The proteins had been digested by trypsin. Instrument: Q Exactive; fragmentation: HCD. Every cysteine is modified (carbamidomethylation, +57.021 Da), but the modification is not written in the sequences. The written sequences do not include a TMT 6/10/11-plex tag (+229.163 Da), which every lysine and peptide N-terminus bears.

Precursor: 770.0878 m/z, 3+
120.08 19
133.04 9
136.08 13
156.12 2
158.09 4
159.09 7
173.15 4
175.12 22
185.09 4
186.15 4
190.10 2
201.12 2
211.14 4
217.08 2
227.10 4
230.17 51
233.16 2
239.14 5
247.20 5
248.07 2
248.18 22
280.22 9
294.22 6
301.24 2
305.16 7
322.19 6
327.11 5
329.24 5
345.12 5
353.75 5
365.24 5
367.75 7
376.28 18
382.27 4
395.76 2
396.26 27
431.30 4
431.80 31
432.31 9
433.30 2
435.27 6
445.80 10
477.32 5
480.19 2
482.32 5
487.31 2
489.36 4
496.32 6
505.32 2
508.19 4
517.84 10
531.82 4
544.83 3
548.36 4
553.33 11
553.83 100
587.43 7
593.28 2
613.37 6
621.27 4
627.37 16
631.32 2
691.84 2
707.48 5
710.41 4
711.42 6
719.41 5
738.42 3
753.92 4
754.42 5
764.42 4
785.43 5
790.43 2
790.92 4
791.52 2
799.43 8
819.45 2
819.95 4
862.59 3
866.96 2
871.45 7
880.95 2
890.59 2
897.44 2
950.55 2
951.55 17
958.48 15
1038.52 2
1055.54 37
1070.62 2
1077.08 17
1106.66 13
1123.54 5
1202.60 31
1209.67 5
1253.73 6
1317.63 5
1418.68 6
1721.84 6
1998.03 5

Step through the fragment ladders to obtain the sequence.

From precursor m/z 770.0878 and charge 3+, the neutral mass comes to 2307.242 Da.

y ladder (C-terminus first), start = water + proton (19.018):
y1 175.12: +156.10 = R
y2 322.19: +147.07 = F
y3 435.27: +113.08 = L/I
y4 548.36: +113.09 = L/I
y5 711.42: +163.06 = Y
y6 871.45: +160.03 = C(+57.02)
y7 958.48: +87.03 = S
y8 1055.54: +97.06 = P
y9 1202.60: +147.06 = F
y10 1317.63: +115.03 = D
y11 1418.68: +101.05 = T
y? 1721.84: +303.16 = possibly F + R (order not shown)
Spacing between the final y ion and MH+: 586.41 = K(+229.16) with the terminal +229.16

b ladder from the N-terminus, baseline proton = 1.007:
b1 587.43: +586.42 = K(+229.16) with the terminal +229.16
b3 791.52: +204.09 = possibly F + G (order not shown)
b4 890.59: +99.07 = V
b6 1106.66: +216.07 = possibly D + T, or E + S (order not shown)
b7 1253.73: +147.07 = F

These singly charged ions give only part of the sequence: K<204.09>VTDFPSCYLLFR. Mass does not tell L from I, so L stands for either.

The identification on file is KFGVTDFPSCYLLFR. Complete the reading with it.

The gap of 204.09 is FG, calculated 204.090.
Calculated mass 2307.249 Da; observed 2307.242 Da.

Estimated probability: 99%
Identified fragments:
y1: 175.12
y2: 322.19
y3: 435.27
y4: 548.36
y5: 711.42
y6: 871.45
y7: 958.48
y8: 1055.54
y9: 1202.60
y10: 1317.63
y11: 1418.68
y14: 1721.84
b1: 587.43
b1(2+): 294.22
b2(2+): 367.75
b3: 791.52
b3(2+): 396.26
b4: 890.59
b4(2+): 445.80
b5(2+): 496.32
b6: 1106.66
b6(2+): 553.83
b7: 1253.73
b7(2+): 627.37
b9(2+): 719.41
b10(2+): 799.43
b11(2+): 880.95
y1-NH3: 158.09
y2-NH3: 305.16
y8-NH3: 1038.52
b5-H2O(2+): 487.31
b6-H2O(2+): 544.83
b9-H2O(2+): 710.41
b10-H2O(2+): 790.43
a4: 862.59
parent-NH3(3+): 764.42
int(PS): 185.09
int(VT): 201.12
int(TD): 217.08
int(SC): 248.07
int(PSC-H2O): 327.11
int(PSC): 345.12
int(PSCY): 508.19
int(PSCYL): 621.27
Imm-F: 120.08
Imm-C(cam): 133.04
Imm-Y: 136.08
tag ion: 230.17
b10-H2O(2+) iso1: 790.92